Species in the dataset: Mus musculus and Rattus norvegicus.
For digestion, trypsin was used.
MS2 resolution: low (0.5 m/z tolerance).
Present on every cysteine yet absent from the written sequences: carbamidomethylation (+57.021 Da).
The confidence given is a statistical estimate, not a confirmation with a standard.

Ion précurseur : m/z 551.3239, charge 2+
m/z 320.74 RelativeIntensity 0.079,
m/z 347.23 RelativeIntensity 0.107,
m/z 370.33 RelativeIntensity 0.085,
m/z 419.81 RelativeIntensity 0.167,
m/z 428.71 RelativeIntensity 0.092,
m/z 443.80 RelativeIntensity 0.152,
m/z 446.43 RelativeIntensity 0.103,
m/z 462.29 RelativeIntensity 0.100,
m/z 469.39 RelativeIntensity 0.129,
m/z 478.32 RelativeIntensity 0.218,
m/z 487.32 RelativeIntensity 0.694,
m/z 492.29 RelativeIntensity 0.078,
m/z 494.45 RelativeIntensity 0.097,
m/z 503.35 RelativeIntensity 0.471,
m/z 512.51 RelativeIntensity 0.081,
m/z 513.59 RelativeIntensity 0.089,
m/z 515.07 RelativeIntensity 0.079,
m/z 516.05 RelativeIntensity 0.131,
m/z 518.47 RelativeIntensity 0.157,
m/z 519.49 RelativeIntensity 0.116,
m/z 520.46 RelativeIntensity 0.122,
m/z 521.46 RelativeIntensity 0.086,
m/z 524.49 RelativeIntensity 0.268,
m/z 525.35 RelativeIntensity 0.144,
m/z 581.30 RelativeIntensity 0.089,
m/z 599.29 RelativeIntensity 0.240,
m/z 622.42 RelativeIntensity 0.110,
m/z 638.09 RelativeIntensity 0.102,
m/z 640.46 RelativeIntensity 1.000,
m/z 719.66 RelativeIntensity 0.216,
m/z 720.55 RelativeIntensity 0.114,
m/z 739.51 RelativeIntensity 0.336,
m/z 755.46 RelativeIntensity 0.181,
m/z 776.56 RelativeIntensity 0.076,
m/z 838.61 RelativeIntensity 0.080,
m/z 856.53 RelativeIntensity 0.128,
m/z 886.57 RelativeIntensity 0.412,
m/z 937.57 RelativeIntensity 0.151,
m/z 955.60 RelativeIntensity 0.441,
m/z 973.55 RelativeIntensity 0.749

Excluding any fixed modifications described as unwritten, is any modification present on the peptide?
No modification to report.

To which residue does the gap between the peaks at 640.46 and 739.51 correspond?
That is a gap of 99.05, so it matches valine (V) (residue mass 99.07).

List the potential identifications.
  KSFVHGVTVK - secure

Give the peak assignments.
y6 640.46, y9 973.55, y9 2+ 487.32, y5 503.35, b9 955.60, y8 886.57, y7 739.51, b5 599.29, b9 2+ or y9-H2O 2+ 478.32, b7 755.46, y8 2+ 443.80, b9-H2O 937.57, b8 856.53, y6-H2O 622.42, y3 347.23, y4 446.43, b4 462.29, b5-H2O 581.30, y7 2+ 370.33, y6 2+ 320.74